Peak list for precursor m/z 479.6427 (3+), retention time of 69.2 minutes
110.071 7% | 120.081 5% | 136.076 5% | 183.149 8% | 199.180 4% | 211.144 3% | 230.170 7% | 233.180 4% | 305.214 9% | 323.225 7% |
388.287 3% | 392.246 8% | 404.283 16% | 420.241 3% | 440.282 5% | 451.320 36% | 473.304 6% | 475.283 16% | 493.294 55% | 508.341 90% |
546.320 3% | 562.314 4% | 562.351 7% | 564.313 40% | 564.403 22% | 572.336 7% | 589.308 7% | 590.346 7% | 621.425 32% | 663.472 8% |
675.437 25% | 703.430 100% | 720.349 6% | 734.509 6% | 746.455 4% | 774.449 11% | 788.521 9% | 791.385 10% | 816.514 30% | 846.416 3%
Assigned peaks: 305.214 (whole tag), 404.283 (b1), 451.320 (y1), 564.313 (b2), 564.403 (y2), 663.472 (y3), 746.455 (a4), 774.449 (b4)
Leading candidate: [TMTpro]-VC[Carbamidomethyl]PLVIK[TMTpro]
Assignment confidence: 0.98
Modified residues: a TMTpro tag on the N-terminus, carbamidomethylation on C2 and a TMTpro tag on K7; Elemental formula: C54[13C]14H119N11[15N]4O15S; Calculated mass: 1435.9082 Da; Matched intensity: 23%; Bonds covered: 5 of 6; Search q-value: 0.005; Observed mass: 1435.906 Da; Residues the ladder does not order: P3-L4

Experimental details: Source organism: Rattus norvegicus. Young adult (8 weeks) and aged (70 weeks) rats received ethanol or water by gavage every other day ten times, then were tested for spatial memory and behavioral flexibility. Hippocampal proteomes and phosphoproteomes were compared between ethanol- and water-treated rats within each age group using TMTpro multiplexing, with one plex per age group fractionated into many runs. Conditions of this sample: material: hippocampus; time: young adult (8 weeks old at start); tmt mix: ethanol gavage and water gavage rats; fraction: 19. Digestion: trypsin. The mass spectrometer was Q Exactive HF.